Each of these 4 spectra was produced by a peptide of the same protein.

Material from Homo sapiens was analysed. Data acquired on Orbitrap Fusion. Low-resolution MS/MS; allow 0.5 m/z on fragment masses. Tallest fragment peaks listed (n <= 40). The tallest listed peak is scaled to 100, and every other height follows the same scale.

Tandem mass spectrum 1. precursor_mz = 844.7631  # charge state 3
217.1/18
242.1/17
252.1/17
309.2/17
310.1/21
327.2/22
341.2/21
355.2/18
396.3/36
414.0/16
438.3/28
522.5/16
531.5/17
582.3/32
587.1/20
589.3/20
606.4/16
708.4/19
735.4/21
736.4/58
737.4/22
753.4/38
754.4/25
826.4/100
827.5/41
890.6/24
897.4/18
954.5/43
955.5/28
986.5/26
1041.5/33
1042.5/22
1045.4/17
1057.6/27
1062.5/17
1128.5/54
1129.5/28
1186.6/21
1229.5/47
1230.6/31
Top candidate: QLLHNFPPDQLTSSGAPFWSGPK[Label:13C(6)15N(2)] - confident
Fragment assignments:
ion	m/z
y2	252.1
y3	309.2
y4	396.3
y5	582.3
y7	826.4
y7^2	414.0
y8	897.4
y9	954.5
y10	1041.5
y11	1128.5
y12	1229.5
y17^2	890.6
b2	242.1
b3	355.2
b6	753.4
b9	1062.5
b5-NH3	589.3
b6-H2O	735.4
b9-NH3	1045.4
a3	327.2
b5 or y12-H2O^2	606.4
y14^2 or b6-NH3	736.4
y7 13C	827.5
y9 13C	955.5
y10 13C	1042.5
y11 13C	1129.5
y12 13C	1230.6

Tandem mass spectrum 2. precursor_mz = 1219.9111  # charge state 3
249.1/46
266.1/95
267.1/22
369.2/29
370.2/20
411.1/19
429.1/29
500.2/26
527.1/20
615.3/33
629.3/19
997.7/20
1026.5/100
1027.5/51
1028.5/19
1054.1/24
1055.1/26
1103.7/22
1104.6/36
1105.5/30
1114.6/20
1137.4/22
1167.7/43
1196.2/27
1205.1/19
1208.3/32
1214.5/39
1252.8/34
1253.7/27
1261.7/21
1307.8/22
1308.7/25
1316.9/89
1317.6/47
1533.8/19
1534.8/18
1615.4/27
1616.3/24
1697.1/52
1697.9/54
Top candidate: HQYYNQEWTLWDR[Label:13C(6)15N(4)]FEVQGLQPNGEEMTLK[Label:13C(6)15N(2)] - confident
Fragment assignments:
ion	m/z
y3	369.2
y4	500.2
y5	629.3
y9	1026.5
y17^2	997.7
y18^2	1055.1
y20^2	1205.1
y25^2	1533.8
y26^2	1615.4
y27^2	1697.1
b2	266.1
b3	429.1
b15^2	1054.1
b16^2	1103.7
b17^2	1167.7
b18^2	1196.2
b19^2	1252.8
b20^2	1316.9
y10-NH3	1137.4
b2-NH3	249.1
b3-H2O	411.1
b20-H2O^2	1307.8
y9 13C	1027.5

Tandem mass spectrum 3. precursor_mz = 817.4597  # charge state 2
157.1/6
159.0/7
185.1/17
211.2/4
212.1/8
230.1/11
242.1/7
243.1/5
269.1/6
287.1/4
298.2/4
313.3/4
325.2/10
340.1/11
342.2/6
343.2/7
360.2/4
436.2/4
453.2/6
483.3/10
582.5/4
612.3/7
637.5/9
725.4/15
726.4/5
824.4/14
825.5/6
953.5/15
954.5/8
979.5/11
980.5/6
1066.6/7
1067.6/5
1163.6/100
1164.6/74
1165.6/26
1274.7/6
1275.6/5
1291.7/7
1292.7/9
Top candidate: LAGTQPLEVLEAVQR[Label:13C(6)15N(4)] - confident
Fragment assignments:
ion	m/z
y2	313.3
y4	483.3
y5	612.3
y6	725.4
y7	824.4
y8	953.5
y9	1066.6
y10	1163.6
y10^2	582.5
y11	1291.7
b3	242.1
b4	343.2
y11-NH3	1274.7
y11-H2O^2	637.5
b4-H2O	325.2
b5-H2O	453.2
a2	157.1
y1 or b2	185.1
y6 13C	726.4
y7 13C	825.5
y8 13C	954.5
y9 13C	1067.6
y10 13C	1164.6
y11-NH3 13C	1275.6

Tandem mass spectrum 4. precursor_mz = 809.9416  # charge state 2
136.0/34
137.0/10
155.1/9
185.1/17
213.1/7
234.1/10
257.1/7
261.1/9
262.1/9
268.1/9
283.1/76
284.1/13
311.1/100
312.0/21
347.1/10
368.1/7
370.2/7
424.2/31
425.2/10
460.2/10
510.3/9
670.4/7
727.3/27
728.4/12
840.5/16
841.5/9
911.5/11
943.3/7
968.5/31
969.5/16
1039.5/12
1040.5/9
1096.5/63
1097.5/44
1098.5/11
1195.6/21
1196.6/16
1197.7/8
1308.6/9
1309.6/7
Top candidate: YFLVGAGAIGC[Carbamidomethyl]ELLK[Label:13C(6)15N(2)] - confident
Fragment assignments:
ion	m/z
y1	155.1
y2	268.1
y4	510.3
y5	670.4
y6	727.3
y7	840.5
y8	911.5
y9	968.5
y10	1039.5
y11	1096.5
y12	1195.6
y13	1308.6
b2	311.1
b3	424.2
a2	283.1
b3 13C	425.2
y6 13C	728.4
y7 13C	841.5
y9 13C	969.5
y10 13C	1040.5
y11 13C	1097.5
y12 13C	1196.6
y13 13C	1309.6

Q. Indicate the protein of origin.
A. Ubiquitin-like modifier-activating enzyme 1 (UBA1, P22314).

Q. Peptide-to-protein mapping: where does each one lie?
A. YFLVGAGAIGCELLK (471-485), LAGTQPLEVLEAVQR (679-693), QLLHNFPPDQLTSSGAPFWSGPK (724-746), HQYYNQEWTLWDRFEVQGLQPNGEEMTLK (945-973).

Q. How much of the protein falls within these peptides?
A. Out of 1058 residues, 82; that is 8%.